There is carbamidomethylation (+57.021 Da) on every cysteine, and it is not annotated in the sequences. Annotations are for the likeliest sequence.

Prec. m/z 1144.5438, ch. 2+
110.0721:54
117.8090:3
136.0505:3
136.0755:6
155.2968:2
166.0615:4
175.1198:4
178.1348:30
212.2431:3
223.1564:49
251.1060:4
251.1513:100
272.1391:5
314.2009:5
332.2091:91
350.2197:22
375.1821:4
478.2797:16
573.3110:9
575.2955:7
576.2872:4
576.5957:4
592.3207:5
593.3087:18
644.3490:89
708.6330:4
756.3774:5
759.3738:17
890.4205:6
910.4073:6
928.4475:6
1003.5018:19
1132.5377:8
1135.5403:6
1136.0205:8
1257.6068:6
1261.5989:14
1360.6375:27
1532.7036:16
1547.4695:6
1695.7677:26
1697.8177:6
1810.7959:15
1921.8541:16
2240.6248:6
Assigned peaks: 110.0721 immonium H, 136.0755 immonium Y, 175.1198 y1, 223.1564 a2, 251.1513 b2, 272.1391 y2-NH3, 332.2091 b3-H2O, 350.2197 b3, 478.2797 b4, 573.3110 y5, 575.2955 b5-H2O, 593.3087 b5, 644.3490 y6, 756.3774 b6, 759.3738 y7, 890.4205 y8, 910.4073 b8-H2O, 1003.5018 y9, 1132.5377 y10, 1135.5403 precursor-H2O++, 1136.0205 precursor-NH3++, 1261.5989 y11, 1532.7036 y14, 1695.7677 y15, 1810.7959 y16
Match: HLVQN[Deamidated]YGDVEELMDAGNINR (prob. 0.99)
Molecular formula: C96H150N28O35S; Monoisotopic mass: 2287.0539 Da; Mass error: +8.4 ppm; Matched intensity: 80%; Backbone bonds with an ion: 13 of 19; Protein match: Kinesin-like protein KIF16B (KIF16B, Q96L93); Location: 190-209; Species: Homo sapiens

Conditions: Sample source (organism): Homo sapiens. Proteins were digested with trypsin. Peptides were fragmented with HCD.